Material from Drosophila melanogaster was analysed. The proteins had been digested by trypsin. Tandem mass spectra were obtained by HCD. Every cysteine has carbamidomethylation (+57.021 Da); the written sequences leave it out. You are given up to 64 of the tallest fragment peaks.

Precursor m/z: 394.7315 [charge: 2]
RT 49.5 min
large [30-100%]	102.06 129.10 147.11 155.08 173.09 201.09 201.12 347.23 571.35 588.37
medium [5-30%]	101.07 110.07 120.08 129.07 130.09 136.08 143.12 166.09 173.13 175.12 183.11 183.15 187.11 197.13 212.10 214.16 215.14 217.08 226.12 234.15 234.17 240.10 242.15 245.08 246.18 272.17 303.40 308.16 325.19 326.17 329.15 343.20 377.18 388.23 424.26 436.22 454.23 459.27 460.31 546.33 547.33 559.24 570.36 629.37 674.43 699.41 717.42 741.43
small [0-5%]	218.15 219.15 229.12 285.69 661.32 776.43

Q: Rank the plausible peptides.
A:
1) AEQITVK, very strong, 99%

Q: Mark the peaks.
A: [(147.11, "y1+"), (246.18, "y2+"), (347.23, "y3+"), (460.31, "y4+"), (588.37, "y5+"), (717.42, "y6+"), (201.09, "b2+"), (329.15, "b3+"), (129.10, "y1-H2O+"), (130.09, "y1-NH3+"), (570.36, "y5-H2O+"), (571.35, "y5-NH3+"), (285.69, "y5-H2O++"), (699.41, "y6-H2O+"), (173.09, "a2+"), (173.13, "int. TV-CO"), (183.11, "int. TV-H2O"), (197.13, "int. IT-H2O"), (201.12, "int. TV"), (214.16, "int. QI-CO"), (215.14, "int. IT"), (242.15, "int. QI"), (325.19, "int. QIT-H2O"), (343.20, "int. QIT"), (101.07, "Q immonium"), (102.06, "E immonium")]